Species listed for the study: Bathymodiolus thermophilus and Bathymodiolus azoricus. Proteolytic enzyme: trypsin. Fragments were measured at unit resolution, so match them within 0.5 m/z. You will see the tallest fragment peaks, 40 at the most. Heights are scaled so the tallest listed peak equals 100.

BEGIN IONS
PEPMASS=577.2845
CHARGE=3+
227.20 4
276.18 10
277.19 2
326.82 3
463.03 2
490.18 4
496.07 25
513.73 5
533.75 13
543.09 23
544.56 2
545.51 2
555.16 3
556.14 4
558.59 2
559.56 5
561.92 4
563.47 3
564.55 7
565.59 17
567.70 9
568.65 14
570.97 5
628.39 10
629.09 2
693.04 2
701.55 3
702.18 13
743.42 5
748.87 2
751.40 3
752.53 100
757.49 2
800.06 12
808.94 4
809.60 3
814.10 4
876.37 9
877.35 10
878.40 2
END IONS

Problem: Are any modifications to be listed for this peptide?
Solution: No, there is none to report.

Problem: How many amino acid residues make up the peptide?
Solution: Length: 15 residues.

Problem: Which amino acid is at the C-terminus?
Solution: Arginine, symbol R.

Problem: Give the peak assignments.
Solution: 326.82 y5^2, 570.97 y10^2, 628.39 y11^2, 702.18 y12^2, 752.53 y13^2, 808.94 y14^2, 227.20 b2, 496.07 y13-H2O^3, 800.06 y14-H2O^2

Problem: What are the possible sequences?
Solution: ILTFDGTNTDYEGKR - 0.99